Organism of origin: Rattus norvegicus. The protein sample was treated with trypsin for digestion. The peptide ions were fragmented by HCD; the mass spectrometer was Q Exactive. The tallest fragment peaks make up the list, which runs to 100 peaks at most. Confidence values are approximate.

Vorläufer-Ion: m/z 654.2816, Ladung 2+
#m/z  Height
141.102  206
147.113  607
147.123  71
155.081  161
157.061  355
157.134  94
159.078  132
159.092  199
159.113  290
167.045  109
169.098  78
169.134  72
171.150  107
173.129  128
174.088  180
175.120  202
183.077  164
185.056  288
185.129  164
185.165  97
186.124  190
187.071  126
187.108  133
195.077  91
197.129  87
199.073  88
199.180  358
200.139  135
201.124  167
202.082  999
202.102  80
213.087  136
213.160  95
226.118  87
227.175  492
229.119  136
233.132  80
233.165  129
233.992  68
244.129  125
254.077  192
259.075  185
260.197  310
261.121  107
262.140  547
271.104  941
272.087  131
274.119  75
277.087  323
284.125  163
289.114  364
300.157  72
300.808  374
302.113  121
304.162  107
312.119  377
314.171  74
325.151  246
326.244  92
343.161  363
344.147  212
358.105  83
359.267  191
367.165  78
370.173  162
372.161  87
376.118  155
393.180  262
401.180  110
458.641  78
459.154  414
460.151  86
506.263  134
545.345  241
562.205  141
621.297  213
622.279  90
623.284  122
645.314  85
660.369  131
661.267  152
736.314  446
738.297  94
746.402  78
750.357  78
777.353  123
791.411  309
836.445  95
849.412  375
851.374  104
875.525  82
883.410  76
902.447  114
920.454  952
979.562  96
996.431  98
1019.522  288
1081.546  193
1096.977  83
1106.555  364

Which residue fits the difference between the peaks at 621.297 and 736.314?
The two peaks differ by 115.017; this matches aspartate (D), residue mass 115.027.

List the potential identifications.
(pyro)-QAEM(ox)LDDLMDK (firm)

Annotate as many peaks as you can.
147.113 = y1 | 155.081 = a2 | 183.077 = b2 | 244.129 = y2-H2O | 262.140 = y2 | 284.125 = a3 | 312.119 = b3 | 344.147 = internal LDD | 393.180 = y3 | 459.154 = b4 | 506.263 = y4 | 621.297 = y5 | 622.279 = precursor-CH4SO^2+ | 736.314 = y6 | 738.297 = b7-CH4SO | 849.412 = y7 | 851.374 = b8-CH4SO | 996.431 = y8

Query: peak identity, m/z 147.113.
m/z: 147.113 | Ion: y1 | Description: the last residue (K), charge 1+

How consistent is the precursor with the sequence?
theoretical_mz=654.2783; error=+5.0 ppm.

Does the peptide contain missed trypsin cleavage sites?
No missed sites.

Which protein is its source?
Adenylate kinase 2, mitochondrial (Ak2, P29410), residues 107 to 117.